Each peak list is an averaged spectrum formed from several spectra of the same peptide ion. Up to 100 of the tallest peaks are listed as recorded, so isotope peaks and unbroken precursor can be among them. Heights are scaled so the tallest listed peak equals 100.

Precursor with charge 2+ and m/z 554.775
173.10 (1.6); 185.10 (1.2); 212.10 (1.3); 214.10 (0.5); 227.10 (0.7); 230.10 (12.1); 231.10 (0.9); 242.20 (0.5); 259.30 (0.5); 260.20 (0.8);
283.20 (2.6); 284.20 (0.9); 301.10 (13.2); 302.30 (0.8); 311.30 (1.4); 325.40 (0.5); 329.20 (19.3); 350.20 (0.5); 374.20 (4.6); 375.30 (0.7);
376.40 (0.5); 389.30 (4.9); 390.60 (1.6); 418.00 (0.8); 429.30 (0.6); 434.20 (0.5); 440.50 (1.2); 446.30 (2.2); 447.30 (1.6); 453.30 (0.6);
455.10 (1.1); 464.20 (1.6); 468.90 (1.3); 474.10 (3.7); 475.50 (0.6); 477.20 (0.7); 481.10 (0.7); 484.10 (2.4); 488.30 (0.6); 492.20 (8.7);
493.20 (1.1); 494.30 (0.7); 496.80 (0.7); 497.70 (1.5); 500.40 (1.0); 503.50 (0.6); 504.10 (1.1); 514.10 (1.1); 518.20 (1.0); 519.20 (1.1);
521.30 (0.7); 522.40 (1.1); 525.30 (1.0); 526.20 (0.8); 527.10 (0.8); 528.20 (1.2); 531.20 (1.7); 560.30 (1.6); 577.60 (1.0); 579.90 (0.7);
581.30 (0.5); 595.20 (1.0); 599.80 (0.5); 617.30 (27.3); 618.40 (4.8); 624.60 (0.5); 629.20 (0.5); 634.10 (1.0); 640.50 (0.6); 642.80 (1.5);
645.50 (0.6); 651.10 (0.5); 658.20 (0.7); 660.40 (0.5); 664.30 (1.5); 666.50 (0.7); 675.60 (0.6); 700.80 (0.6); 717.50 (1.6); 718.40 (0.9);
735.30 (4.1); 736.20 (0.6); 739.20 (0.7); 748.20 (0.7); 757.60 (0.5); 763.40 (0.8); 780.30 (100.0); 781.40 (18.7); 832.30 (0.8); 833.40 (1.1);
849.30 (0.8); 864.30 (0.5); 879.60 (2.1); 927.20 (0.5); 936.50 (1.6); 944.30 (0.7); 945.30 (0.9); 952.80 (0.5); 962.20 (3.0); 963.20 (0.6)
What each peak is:
mz,ion
374.20,y3 +NLK
617.30,y5 +GW
780.30,y6 +Y
879.60,y7 +V
230.10,b3 +DGG
329.20,b4 +V
492.20,b5 +Y
735.30,b7 +GW
474.10,b5-H2O
301.10,a4
375.30,y3 13C
493.20,b5 13C
618.40,y5 13C
736.20,b7 13C
781.40,y6 13C
Candidate peptides:
1) DGGVYGWNLK (prob. 99%)
Modifications: none
Taxon: Schizosaccharomyces pombe
Stretches of unproven order: D1-G3, G6-W7, N8-K10

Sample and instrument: The specimen is from Schizosaccharomyces pombe. For these spectra the fragmentation method was CID. Fragments were measured at unit resolution, so match them within 0.5 m/z.